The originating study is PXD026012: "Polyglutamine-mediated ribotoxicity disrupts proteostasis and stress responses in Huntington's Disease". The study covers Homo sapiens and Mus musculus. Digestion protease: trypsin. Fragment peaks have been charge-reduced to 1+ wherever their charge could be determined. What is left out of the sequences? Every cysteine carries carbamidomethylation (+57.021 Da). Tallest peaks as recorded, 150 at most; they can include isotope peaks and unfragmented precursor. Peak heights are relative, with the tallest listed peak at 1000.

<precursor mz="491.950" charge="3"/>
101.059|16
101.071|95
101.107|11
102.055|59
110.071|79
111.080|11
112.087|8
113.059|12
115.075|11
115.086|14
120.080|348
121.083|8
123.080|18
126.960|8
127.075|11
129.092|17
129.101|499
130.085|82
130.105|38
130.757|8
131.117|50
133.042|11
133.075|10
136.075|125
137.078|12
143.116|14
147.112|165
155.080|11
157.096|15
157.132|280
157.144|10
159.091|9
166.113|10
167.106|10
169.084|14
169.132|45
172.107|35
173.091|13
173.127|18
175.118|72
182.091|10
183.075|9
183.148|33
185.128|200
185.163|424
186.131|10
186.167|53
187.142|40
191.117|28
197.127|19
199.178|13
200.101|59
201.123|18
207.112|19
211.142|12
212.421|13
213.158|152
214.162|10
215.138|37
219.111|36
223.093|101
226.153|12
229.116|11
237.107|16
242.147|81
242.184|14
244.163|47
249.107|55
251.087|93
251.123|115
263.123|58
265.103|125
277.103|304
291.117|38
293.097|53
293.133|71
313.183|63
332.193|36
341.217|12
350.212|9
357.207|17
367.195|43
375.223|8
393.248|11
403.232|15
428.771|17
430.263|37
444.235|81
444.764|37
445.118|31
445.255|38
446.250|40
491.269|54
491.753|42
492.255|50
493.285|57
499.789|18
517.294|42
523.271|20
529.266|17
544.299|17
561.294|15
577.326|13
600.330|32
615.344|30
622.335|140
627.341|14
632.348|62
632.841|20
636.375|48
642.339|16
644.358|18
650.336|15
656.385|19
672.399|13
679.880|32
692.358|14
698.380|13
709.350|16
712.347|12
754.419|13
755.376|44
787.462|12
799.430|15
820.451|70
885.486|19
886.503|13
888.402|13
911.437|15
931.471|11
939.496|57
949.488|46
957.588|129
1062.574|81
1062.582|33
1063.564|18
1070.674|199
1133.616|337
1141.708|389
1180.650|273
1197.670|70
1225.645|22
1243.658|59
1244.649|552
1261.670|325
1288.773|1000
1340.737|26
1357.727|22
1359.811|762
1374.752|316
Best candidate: VLQALEGLKM(+15.99)VEK (0.99)
PTMs: oxidation on M10
Formula: C65H116N16O20S
Monoisotopic mass: 1472.8273 Da
Matched intensity: 37%
Bond coverage: 8 of 12
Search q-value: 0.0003
What each peak is: 101.071 imm Q | 101.107 imm K | 102.055 imm E | 129.101 y1-H2O | 130.085 y1-NH3 | 130.105 y1-H2O isotope | 147.112 y1 | 185.163 a2 | 186.167 a2 isotope | 213.158 b2 | 214.162 b2 isotope | 313.183 LQA internal | 341.217 b3 | 357.207 y3-H2O | 375.223 y3 | 523.271 y9-NH3++ | 622.335 y11-H2O++ | 636.375 b6-H2O | 820.451 y7 | 931.471 y8-H2O | 949.488 y8 | 1062.582 y9 | 1133.616 y10 | 1180.650 b11-H2O | 1197.670 y11-CH4SO | 1243.658 y11-H2O | 1244.649 y11-NH3 | 1261.670 y11 | 1357.727 y12-NH3 | 1374.752 y12